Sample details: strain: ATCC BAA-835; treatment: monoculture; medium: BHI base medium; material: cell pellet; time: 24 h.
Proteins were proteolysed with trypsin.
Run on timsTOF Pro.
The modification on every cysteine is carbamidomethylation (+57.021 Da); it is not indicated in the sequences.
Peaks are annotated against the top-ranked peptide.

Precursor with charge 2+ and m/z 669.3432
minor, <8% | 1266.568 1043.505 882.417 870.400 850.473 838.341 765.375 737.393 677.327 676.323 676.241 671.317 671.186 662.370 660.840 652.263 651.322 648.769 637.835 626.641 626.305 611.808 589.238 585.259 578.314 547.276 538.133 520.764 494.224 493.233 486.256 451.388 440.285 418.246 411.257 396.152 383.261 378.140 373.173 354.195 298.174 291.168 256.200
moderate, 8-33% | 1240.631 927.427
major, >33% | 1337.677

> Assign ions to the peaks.
1337.677 precursor, 1240.631 y12, 927.427 y9, 870.400 y8, 298.174 b3, 411.257 b4, 520.764 y10++, 418.246 y4, 660.840 precursor-NH3++, 396.152 HEE internal, 611.808 y12-H2O++, 378.140 HEE-H2O internal, 547.276 y5, 662.370 b7, 676.323 y6, 373.173 EGSV internal

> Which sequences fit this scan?
1. PSLLGGHEEGSVR	0.99

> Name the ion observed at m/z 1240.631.
Ion y12 is the peak at m/z 1240.631: the last 12 residues (SLLGGHEEGSVR), charge 1+.

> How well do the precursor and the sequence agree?
By calculation the m/z is 669.3440, which means an error of -1.3 ppm.

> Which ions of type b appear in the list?
b3, b4 and b7.